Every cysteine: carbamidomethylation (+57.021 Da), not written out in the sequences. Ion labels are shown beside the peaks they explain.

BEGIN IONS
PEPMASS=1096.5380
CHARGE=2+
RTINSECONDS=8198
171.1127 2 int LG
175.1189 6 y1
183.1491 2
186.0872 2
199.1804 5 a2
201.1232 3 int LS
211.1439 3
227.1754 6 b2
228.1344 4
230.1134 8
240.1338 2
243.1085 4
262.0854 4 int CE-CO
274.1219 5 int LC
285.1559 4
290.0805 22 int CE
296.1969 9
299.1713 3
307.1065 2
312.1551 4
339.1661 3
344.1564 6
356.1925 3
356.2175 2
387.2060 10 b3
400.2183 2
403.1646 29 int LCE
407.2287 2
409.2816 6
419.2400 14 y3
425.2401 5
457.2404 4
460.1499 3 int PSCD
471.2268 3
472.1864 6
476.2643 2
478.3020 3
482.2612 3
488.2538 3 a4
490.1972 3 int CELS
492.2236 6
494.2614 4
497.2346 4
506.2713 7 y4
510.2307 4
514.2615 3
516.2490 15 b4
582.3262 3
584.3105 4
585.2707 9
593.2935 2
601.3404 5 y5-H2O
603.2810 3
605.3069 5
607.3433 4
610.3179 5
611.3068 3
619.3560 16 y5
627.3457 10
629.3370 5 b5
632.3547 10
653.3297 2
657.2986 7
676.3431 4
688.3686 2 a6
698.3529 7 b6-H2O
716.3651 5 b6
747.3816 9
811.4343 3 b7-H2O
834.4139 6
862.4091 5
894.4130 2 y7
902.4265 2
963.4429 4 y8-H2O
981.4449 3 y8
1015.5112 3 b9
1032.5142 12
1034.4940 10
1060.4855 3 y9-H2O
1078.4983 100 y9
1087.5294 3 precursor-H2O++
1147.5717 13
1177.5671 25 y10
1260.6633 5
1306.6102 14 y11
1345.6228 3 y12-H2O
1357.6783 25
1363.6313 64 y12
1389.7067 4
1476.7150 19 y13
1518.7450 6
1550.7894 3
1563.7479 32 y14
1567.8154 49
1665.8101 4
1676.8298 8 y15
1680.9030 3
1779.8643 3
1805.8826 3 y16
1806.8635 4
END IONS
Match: LLCELSLGEVPSCDLSPFR
Estimated confidence: 0.99
Modifications: only the fixed ones | Calculated mass: 2191.0653 Da | Precursor mass error: -1.8 ppm | Intensity explained: 57% | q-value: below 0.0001 | Measured neutral mass: 2191.061 Da | Order not shown by the fragments: C13-D14, P17-F18

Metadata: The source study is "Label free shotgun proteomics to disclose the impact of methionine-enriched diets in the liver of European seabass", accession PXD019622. Organism: Dicentrarchus labrax. Enzyme: trypsin. Recorded on Q Exactive.